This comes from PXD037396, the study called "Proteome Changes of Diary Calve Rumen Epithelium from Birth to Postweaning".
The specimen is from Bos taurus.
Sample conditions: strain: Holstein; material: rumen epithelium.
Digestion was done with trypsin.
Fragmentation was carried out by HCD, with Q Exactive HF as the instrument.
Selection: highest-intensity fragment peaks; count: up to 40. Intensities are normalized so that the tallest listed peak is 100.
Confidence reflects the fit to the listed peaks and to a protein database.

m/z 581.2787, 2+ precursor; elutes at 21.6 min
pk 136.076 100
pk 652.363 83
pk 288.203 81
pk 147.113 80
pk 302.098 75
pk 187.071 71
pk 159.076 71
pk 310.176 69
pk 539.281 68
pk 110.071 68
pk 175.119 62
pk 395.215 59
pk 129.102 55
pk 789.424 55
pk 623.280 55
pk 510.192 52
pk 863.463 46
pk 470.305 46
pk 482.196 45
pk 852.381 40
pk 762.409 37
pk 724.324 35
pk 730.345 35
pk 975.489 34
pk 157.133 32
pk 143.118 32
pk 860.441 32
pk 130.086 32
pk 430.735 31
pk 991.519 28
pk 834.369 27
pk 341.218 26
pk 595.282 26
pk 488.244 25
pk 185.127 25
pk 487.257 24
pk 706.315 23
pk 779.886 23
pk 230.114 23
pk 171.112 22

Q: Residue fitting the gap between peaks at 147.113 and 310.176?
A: The interval measures 163.063 and matches tyrosine (Y), residue mass 163.063.

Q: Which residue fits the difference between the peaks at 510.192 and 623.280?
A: Gap of 113.088 observed, consistent with residue mass 113.084 for leucine or isoleucine (L/I).

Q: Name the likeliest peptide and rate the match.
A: GEDAHLTQYK (near certain)

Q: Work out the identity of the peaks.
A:
147.11: y1
310.18: y2
539.28: y4
652.36: y5
789.42: y6
395.22: y6^2+
430.74: y7^2+
975.49: y8
488.24: y8^2+
187.07: b2
302.10: b3
510.19: b5
623.28: b6
724.32: b7
852.38: b8
129.10: y1-H2O
130.09: y1-NH3
706.32: b7-H2O
834.37: b8-H2O
159.08: a2
482.20: a5
595.28: a6
230.11: TQ internal
110.07: imm H
136.08: imm Y

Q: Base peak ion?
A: The peak at m/z 136.076 comes from imm Y, that is, the immonium ion of tyrosine.

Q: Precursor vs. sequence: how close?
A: Calculated m/z: 581.2804; error: -2.9 ppm.

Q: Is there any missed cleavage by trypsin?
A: No, none.